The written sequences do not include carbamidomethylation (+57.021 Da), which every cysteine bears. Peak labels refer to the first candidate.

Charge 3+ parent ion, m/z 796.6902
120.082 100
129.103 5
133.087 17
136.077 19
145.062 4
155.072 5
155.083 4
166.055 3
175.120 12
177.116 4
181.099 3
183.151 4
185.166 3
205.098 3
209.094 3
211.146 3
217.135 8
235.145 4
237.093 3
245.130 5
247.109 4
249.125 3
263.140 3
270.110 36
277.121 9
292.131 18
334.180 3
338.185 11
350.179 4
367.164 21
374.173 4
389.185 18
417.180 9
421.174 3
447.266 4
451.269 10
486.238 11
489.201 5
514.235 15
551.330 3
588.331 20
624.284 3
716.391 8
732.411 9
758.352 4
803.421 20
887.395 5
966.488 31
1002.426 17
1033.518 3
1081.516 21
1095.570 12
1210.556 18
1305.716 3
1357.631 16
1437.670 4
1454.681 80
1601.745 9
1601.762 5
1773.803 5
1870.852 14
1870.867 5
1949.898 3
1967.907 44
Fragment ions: 175.120 (y1) | 338.185 (y2) | 451.269 (y3) | 588.331 (y4) | 716.391 (y5) | 803.421 (y6) | 966.488 (y7) | 1081.516 (y8) | 1210.556 (y9) | 1357.631 (y10) | 1454.681 (y11) | 1601.745 (y12) | 1773.803 (y14) | 887.395 (y14 2+) | 1870.852 (y15) | 1967.907 (y16) | 145.062 (b2) | 292.131 (b3) | 421.174 (b4) | 1949.898 (y16-H2O) | 155.083 (PG internal) | 205.098 (GF internal) | 217.135 (FP-CO internal) | 245.130 (FP internal) | 249.125 (FE-CO internal) | 270.110 (PGD internal) | 277.121 (FE internal) | 367.164 (PPGD internal) | 374.173 (FEP internal) | 417.180 (PGDF internal) | 489.201 (PFED internal) | 514.235 (PPGDF internal) | 120.082 (immonium F) | 136.077 (immonium Y)
Call: SGFEPPGDFPFEDYSQHIYR
Match confidence: 0.99
Formula: C111H146N26O34; Mass error: -0.3 ppm; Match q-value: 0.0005; Species: Homo sapiens; Measured neutral mass: 2387.049 Da

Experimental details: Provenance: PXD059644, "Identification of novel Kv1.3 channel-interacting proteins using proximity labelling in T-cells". The sample is from Homo sapiens. Proteolysis: trypsin. The instrument in this experiment was Q Exactive. The software merged each recognised isotope cluster into one peak at charge 1.